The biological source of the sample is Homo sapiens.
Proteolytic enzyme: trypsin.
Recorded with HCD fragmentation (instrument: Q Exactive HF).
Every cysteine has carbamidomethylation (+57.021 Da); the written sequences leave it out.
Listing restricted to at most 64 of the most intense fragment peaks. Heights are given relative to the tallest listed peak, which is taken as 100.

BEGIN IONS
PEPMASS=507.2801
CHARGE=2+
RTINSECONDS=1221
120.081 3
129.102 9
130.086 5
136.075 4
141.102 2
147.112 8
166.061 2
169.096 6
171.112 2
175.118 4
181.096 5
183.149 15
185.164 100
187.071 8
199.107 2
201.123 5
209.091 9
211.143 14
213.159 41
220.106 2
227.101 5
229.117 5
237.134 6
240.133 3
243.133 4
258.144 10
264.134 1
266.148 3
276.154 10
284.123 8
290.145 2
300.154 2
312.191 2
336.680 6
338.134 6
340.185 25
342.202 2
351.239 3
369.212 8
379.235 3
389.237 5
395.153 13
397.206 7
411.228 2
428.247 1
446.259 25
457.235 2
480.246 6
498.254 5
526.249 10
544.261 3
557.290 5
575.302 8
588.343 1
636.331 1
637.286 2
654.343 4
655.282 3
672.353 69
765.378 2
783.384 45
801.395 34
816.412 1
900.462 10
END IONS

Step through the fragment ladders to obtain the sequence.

The precursor at m/z 507.2801 with charge 2+ has a neutral mass of 1012.546 Da.

In the y series, reading runs from the C-terminus and begins at water plus a proton (19.018):
y1 147.112: +128.094 = K
y2 276.154: +129.042 = E
y3 389.237: +113.083 = L/I
y4 446.259: +57.022 = G
y5 575.302: +129.043 = E
y6 672.353: +97.051 = P
y7 801.395: +129.042 = E
y8 900.462: +99.067 = V
The gap from the last y ion to the whole peptide (MH+) is 113.09, which corresponds to L/I

Starting from a proton (1.007), the b series reads from the N-terminus:
b2 213.159: +212.152 = a gap that could be L/I + V
b3 342.202: +129.043 = E

We match the spectrum to LVEPEGLEK, calculated mass 1012.544 Da. The steps do not tell L from I, so the letters chosen there are not shown by the ladders.

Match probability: 0.99
Fragment matches:
147.112: y1
276.154: y2
389.237: y3
446.259: y4
575.302: y5
672.353: y6
336.680: y6²⁺
801.395: y7
900.462: y8
213.159: b2
342.202: b3
129.102: y1-H2O
130.086: y1-NH3
258.144: y2-H2O
428.247: y4-H2O
557.290: y5-H2O
654.343: y6-H2O
783.384: y7-H2O
185.164: a2
171.112: int. GL
187.071: int. EG
199.107: int. EP-CO
201.123: int. VE-CO
209.091: int. EP-H2O
227.101: int. EP
229.117: int. VE
243.133: int. LE
284.123: int. PEG
300.154: int. EGL
397.206: int. PEGL
526.249: int. PEGLE